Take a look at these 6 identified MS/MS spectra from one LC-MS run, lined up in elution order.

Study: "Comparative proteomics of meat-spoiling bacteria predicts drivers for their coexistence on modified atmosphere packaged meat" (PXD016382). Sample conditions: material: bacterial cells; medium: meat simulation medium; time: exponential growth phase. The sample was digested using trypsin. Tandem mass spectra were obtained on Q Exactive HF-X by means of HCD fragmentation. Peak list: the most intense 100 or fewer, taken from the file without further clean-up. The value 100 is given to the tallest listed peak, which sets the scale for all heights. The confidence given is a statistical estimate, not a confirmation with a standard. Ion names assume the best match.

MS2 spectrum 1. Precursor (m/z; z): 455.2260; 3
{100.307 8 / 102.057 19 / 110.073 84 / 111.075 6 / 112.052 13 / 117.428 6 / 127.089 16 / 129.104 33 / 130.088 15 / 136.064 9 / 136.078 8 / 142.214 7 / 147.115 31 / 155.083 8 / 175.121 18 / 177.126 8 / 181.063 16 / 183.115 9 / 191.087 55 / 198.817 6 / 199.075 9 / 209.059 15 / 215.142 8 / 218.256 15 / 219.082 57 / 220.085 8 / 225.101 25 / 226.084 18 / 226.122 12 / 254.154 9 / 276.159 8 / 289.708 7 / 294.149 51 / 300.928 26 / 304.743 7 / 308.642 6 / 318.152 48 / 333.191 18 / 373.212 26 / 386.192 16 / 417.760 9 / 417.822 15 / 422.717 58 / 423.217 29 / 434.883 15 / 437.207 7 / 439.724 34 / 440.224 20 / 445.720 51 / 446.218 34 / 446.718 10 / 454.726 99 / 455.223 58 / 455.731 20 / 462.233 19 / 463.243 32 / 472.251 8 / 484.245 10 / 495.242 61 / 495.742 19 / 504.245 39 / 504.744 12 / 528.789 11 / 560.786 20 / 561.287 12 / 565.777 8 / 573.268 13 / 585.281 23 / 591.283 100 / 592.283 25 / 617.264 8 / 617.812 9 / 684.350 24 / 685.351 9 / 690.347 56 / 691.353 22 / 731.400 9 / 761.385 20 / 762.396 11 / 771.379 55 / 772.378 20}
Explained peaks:
  102.057 a1
  129.104 y1-H2O
  130.088 y1-NH3
  147.115 y1
  226.084 b2-H2O
  276.159 y2
  373.212 y3
  439.724 y7++
  440.224 y7++ isotope
  455.223 prec+++
  484.245 y4-H2O
  495.242 y8-H2O++
  495.742 y8-H2O++ isotope
  504.245 y8++
  504.744 y8++ isotope
  528.789 y9-CH4SO++
  560.786 y9++
  561.287 y9++ isotope
  617.812 y10++
  731.400 y6
Peptide: ENIEM(ox)TKEPEK
Posterior probability: 0.99
Modified residues: oxidation on M5
Chemical formula: C56H94N14O23S
Share of listed intensity explained: 25%
Source protein: 16S rRNA (Guanine(966)-N(2))-methyltransferase RsmD (rsmD, A0AAW9K7Z3)
Stretches of unproven order: T6-E8
Likely interfering peptide: M(ox)AVEETGR [z=2] - y1 175.121, b2 219.082, b3 318.152, y3 333.191, y4 462.233, y5 591.283, y6 690.347, y7 761.385

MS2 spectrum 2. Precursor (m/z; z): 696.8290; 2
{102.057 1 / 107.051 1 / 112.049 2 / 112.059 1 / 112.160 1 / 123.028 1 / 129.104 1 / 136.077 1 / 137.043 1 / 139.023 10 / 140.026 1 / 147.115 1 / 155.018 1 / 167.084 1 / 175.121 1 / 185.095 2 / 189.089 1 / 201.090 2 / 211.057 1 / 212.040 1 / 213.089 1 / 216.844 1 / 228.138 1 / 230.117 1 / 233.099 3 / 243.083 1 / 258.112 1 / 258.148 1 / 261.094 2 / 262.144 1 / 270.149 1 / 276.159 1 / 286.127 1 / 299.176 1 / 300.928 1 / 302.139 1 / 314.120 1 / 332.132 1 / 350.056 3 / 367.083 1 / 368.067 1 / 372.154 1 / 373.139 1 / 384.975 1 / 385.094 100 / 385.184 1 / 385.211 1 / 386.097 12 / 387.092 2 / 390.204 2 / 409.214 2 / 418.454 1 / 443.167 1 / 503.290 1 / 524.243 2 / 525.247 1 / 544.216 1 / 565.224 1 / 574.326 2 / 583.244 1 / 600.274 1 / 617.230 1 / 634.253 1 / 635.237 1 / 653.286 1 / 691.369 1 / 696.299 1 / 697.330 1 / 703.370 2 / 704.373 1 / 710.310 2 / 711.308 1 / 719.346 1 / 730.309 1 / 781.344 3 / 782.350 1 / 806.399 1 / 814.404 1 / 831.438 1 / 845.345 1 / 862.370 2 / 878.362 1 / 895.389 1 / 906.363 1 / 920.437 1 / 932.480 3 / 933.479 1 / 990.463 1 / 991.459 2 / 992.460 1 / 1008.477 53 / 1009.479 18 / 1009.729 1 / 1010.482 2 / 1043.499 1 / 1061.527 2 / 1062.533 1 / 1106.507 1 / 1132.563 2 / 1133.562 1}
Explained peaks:
  102.057 a1
  129.104 y1-H2O
  147.115 y1
  233.099 a2
  243.083 b2-H2O
  258.148 y2-H2O
  261.094 b2
  276.159 y2
  314.120 b3-H2O
  332.132 b3
  390.204 y3
  443.167 b4-H2O
  503.290 y4
  544.216 b5-H2O
  574.326 y5
  703.370 y6
  704.373 y6 isotope
  814.404 y7-NH3
  831.438 y7
  932.480 y8
  933.479 y8 isotope
  1061.527 y9
  1062.533 y9 isotope
  1132.563 y10
  1133.562 y10 isotope
Peptide: EMAETQEALNEK
Posterior probability: 0.90
Modified residues: none
Chemical formula: C56H93N15O24S
Share of listed intensity explained: 11%
Source protein: Nucleoid-associated protein RAK27_12075 (RAK27_12075, A0AAW9K6Q2)
Stretches of unproven order: E1-M2

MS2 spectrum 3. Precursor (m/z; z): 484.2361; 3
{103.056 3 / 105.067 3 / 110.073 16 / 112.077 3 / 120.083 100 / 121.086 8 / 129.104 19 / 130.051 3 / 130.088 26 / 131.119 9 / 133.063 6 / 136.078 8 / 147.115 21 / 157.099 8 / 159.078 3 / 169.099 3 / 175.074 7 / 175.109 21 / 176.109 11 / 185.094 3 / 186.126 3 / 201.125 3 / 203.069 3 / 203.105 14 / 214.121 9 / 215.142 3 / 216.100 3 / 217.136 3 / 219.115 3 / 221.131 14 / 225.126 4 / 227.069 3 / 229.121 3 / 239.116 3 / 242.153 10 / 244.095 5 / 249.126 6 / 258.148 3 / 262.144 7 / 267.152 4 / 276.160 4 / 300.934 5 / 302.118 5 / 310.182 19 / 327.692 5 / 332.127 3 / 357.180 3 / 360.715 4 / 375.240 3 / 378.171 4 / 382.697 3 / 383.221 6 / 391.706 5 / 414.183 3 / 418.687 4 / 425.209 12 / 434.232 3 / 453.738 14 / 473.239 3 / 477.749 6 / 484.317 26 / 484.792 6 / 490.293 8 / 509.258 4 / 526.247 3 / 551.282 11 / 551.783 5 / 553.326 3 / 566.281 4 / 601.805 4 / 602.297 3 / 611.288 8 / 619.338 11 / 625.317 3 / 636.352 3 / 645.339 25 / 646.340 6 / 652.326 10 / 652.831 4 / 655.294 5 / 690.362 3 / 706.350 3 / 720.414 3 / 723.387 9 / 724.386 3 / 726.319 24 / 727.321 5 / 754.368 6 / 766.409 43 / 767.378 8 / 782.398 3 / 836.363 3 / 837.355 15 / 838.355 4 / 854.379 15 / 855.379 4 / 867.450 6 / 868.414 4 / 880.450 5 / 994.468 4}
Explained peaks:
  110.073 H immonium
  120.083 F immonium
  121.086 F immonium isotope
  175.074 a2
  203.069 b2
  332.127 b3-H2O
  382.697 y7-H2O++
  391.706 y7++
  477.749 y9++
  551.282 y10++
  551.783 y10++ isotope
  645.339 y6
  646.340 y6 isotope
  782.398 y7
Peptide: DSFFATHPATSNR
Posterior probability: 0.98
Modified residues: none
Chemical formula: C63H91N19O21
Share of listed intensity explained: 24%
Source protein: Protease HtpX homolog (htpX, A0AAW9JVF6)
Stretches of unproven order: D1-S2, A5-T6, P8-R13
Likely interfering peptide: IQDWYDK [z=2] - y1 147.115, b2 242.153, y2 262.144, b3 357.180, y3 425.209, y4 611.288, y5 726.319, y6 854.379

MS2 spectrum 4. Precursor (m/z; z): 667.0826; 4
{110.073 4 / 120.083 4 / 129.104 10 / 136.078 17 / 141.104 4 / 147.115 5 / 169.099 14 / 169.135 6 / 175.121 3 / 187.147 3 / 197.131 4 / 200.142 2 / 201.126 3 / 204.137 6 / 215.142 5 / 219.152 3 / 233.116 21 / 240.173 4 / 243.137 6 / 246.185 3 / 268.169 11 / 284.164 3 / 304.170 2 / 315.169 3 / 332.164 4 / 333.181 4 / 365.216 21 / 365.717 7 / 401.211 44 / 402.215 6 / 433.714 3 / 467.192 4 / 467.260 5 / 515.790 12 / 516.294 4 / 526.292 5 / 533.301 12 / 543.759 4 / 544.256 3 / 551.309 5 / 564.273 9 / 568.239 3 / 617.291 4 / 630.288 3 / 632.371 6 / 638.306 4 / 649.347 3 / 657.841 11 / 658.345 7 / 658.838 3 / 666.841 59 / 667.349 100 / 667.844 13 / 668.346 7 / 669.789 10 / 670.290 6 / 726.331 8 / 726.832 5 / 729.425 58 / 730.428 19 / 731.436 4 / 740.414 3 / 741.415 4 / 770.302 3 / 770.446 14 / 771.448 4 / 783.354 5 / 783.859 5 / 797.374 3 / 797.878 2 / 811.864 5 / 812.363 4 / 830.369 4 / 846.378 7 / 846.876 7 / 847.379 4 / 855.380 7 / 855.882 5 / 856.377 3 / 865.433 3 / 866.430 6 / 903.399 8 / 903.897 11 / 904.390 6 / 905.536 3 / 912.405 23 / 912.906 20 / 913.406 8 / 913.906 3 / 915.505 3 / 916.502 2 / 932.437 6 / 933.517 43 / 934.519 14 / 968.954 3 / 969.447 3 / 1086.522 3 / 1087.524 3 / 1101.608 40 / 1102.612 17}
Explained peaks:
  110.073 H immonium
  129.104 y1-H2O
  147.115 y1
  204.137 y2
  284.164 internal PVS
  315.169 y3-H2O
  333.181 y3
  365.216 y7++
  365.717 y7++ isotope
  467.192 b4
  526.292 internal PVSIE
  533.301 y5
  568.239 b5
  632.371 y6
  669.789 b12++
  670.290 b12++ isotope
  726.331 b13++
  726.832 b13++ isotope
  729.425 y7
  730.428 y7 isotope
  731.436 y7 2nd isotope
  770.302 b7
  783.354 b14++
  783.859 b14++ isotope
  811.864 b15++
  812.363 b15++ isotope
  846.378 b16-H2O++
  846.876 b16-H2O++ isotope
  847.379 b16-H2O++ 2nd isotope
  855.380 b16++
  855.882 b16++ isotope
  856.377 b16++ 2nd isotope
  903.399 b17-H2O++
  903.897 b17-NH3++
  912.405 b17++
  912.906 b17++ isotope
  913.406 b17++ 2nd isotope
  913.906 b17++ 3rd isotope
  968.954 b18++
  969.447 b18++ isotope
Peptide: DDVHTSDGREPEINGSNIPVSIEGK
Posterior probability: 0.99
Modified residues: none
Chemical formula: C110H177N33O44
Share of listed intensity explained: 35%
Source protein: Bifunctional protein PyrR (pyrR, A0AAW9JTK8)
Stretches of unproven order: D1-H4, S6-D7, G8-E12, S21-I22

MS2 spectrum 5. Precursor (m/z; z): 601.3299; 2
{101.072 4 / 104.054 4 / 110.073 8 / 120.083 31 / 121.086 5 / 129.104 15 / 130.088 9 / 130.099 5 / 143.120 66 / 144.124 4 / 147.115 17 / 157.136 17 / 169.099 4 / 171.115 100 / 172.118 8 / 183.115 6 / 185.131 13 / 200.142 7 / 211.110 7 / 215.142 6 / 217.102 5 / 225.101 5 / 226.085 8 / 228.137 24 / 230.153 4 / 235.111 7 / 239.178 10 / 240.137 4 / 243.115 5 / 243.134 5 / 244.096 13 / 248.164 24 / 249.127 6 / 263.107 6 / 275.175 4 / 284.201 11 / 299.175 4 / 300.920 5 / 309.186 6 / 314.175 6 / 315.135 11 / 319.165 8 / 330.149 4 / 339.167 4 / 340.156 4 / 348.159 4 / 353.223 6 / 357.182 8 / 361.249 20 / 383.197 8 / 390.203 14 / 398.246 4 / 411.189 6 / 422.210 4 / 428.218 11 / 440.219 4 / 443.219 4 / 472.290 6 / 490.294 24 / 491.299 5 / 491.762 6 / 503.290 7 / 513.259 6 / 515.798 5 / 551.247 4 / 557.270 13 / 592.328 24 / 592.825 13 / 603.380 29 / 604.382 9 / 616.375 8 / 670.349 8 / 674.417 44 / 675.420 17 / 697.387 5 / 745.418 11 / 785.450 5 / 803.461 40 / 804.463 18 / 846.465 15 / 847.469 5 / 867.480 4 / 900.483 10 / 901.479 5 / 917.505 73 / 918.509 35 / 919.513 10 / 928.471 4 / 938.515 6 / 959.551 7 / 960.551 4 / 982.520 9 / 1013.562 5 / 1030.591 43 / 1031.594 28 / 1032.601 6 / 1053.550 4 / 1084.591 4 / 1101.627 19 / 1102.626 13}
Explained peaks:
  101.072 a1
  129.104 y1-H2O
  130.088 y1-NH3
  147.115 y1
  225.101 b2-H2O
  226.085 b2-NH3
  243.115 b2
  319.165 y3
  339.167 b3-NH3
  390.203 y4
  440.219 b4-NH3
  503.290 y5
  592.328 prec-H2O++
  592.825 prec-H2O++ isotope
  616.375 y6
  745.418 y7
  846.465 y8
  847.469 y8 isotope
  959.551 y9
  960.551 y9 isotope
Peptide: QNLTELIAGDK
Posterior probability: 0.90
Modified residues: none
Chemical formula: C51H88N14O19
Share of listed intensity explained: 15%
Source protein: Aspartokinase (RAK27_01810, A0AAW9JV98)
Stretches of unproven order: Q1-N2, G9-D10
Likely interfering peptide: VALNEALEITK [z=2] - b2 171.115, y2 248.164, b3 284.201, y3 361.249, b4 398.246, y4 490.294, y5 603.380, y6 674.417, y7 803.461, y8 917.505, y9 1030.591, y10 1101.627

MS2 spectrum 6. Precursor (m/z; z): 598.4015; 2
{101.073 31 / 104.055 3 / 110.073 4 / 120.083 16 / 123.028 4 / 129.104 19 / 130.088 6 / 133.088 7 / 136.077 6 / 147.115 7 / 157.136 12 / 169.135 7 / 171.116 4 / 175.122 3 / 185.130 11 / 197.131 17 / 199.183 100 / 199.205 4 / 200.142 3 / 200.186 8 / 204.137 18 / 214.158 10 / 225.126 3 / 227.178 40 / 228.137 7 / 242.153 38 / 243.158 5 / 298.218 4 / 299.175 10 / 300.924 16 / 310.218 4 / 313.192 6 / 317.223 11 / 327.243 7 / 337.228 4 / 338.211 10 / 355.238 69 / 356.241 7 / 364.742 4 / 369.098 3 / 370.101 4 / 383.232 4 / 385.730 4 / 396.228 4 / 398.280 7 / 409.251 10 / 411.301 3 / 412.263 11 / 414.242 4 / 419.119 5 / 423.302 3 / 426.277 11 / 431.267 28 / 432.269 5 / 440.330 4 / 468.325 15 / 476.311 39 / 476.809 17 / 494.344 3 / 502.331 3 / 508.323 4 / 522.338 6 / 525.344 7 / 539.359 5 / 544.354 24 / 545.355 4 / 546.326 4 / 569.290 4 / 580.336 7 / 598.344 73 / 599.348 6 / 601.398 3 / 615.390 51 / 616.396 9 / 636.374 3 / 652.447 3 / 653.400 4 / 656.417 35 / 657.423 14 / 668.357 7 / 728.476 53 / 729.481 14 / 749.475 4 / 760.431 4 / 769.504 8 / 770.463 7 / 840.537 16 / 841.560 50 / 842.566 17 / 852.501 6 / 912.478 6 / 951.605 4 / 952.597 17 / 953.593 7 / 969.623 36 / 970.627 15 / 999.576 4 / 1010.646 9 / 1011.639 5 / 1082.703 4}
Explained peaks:
  101.073 Q immonium
  129.104 y1-H2O
  130.088 y1-NH3
  147.115 y1
  157.136 internal LA-CO
  171.116 internal IG
  185.130 internal LA
  199.183 a2
  200.142 internal IN-CO
  200.186 a2 isotope
  204.137 y2
  214.158 internal IQ-CO
  227.178 b2
  228.137 internal IN
  242.153 internal IQ
  243.158 internal IQ isotope
  298.218 internal LLA
  299.175 internal AIN
  317.223 y3
  327.243 a3
  337.228 b3-H2O
  338.211 b3-NH3
  355.238 b3
  356.241 b3 isotope
  364.742 y7++
  411.301 internal LLAI
  412.263 internal LAIN
  414.242 y4-NH3
  426.277 internal QLLA
  431.267 y4
  432.269 y4 isotope
  440.330 a4
  468.325 b4
  544.354 y5
  545.355 y5 isotope
  615.390 y6
  616.396 y6 isotope
  652.447 b6
  728.476 y7
  729.481 y7 isotope
  841.560 y8
  842.566 y8 isotope
  952.597 y9-NH3
  953.593 y9-NH3 isotope
  969.623 y9
  970.627 y9 isotope
  1082.703 y10
Peptide: IIQLLAINIGK
Posterior probability: 0.99
Modified residues: none
Chemical formula: C56H102N14O14
Share of listed intensity explained: 64%
Source protein: Response regulator transcription factor (RAK27_01985, A0AAW9JXL6)
Stretches of unproven order: none